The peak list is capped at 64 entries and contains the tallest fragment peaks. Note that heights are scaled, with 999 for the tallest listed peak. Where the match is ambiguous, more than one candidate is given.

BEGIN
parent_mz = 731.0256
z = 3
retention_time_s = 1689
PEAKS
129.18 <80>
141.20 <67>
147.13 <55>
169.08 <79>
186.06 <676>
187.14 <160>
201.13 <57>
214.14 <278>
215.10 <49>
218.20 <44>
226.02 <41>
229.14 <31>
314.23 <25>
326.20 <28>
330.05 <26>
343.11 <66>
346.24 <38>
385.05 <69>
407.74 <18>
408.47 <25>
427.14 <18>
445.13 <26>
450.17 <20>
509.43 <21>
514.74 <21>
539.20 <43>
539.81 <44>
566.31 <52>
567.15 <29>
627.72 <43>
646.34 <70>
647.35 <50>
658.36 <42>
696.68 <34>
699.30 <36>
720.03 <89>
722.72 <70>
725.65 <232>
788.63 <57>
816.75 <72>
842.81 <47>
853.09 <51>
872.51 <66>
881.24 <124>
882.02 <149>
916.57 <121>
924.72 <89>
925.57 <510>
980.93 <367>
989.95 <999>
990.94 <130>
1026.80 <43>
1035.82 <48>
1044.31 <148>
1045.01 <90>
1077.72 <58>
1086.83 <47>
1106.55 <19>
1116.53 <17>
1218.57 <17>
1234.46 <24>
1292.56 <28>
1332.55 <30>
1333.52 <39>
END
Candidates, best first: {"NVESGEDELTSRLDHYKAK": "99%"}
PTMs: none | Molecular formula: C92H147N27O35 | Calculated monoisotopic mass: 2190.0553 Da | Intensity explained: 50% | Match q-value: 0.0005 | Residues whose order the peaks leave open: N1-V2, D7-L9, T10-D14
Fragment assignments:
- 989.95: y17++
- 186.06: a2
- 980.93: y17-H2O++ or y17-NH3++
- 214.14: b2
- 881.24: y15++
- 924.72: y16++
- 129.18: y1-H2O
- 646.34: y5
- 343.11: b3
- 788.63: y13++
- 201.13: y2-NH3
- 147.13: y1
- 853.09: y14++
- 218.20: y2
- 346.24: y3
- 326.20: b3-NH3
- 509.43: y4
- 1218.57: y10

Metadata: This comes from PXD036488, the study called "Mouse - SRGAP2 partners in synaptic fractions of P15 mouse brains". The sample was sourced from Mus musculus. Sample conditions: strain: Swiss; material: brain synaptic membrane fraction; time: postnatal day 15; extract: co-immunoprecipitation, on-bead tryptic digest. For digestion, trypsin was used. Note that the data were acquired on Orbitrap Fusion with HCD fragmentation. MS2 resolution: low (0.5 m/z tolerance).